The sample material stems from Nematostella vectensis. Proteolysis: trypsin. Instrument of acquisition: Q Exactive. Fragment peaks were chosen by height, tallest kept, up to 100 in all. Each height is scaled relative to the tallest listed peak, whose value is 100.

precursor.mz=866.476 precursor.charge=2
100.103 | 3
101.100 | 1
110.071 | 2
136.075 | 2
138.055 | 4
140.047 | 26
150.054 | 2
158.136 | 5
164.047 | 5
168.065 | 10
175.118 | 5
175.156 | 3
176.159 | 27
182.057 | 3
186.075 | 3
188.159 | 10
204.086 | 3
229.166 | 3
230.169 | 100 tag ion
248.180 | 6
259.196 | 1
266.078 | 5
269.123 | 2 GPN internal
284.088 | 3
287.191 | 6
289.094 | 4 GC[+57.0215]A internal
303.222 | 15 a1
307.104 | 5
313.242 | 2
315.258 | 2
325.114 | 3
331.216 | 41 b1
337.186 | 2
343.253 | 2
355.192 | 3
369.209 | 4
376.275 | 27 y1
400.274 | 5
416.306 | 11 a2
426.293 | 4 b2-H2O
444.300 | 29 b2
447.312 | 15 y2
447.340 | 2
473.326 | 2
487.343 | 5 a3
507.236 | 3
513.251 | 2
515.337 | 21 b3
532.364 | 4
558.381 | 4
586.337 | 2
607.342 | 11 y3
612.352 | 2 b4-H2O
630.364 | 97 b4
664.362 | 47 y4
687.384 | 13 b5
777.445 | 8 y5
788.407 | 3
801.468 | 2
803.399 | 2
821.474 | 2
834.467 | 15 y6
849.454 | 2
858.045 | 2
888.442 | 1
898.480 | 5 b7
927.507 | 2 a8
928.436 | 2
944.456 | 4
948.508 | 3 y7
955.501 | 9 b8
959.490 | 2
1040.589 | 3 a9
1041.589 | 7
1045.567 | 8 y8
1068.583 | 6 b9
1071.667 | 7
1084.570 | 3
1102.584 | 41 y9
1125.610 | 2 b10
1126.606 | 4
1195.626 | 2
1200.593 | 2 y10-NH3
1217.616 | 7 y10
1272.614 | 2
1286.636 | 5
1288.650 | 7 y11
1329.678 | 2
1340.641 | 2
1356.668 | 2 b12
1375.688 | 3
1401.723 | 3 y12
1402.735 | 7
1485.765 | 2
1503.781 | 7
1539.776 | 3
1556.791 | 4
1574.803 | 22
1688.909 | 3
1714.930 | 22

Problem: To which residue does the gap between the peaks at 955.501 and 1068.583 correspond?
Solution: The gap equals 113.082 and corresponds to leucine or isoleucine (L/I), which has a residue mass of 113.084.

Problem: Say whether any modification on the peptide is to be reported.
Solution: Yes, a TMT 6/10/11-plex tag on the N-terminus, carbamidomethylation on C11 and a TMT 6/10/11-plex tag on K13.

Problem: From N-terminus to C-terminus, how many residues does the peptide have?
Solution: It contains 13 residues.

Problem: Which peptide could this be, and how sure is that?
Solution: [+229.1629]-TLADGPNGIGC[+57.0215]AK[+229.1629] (confidence 99%)

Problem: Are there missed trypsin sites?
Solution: The peptide contains none.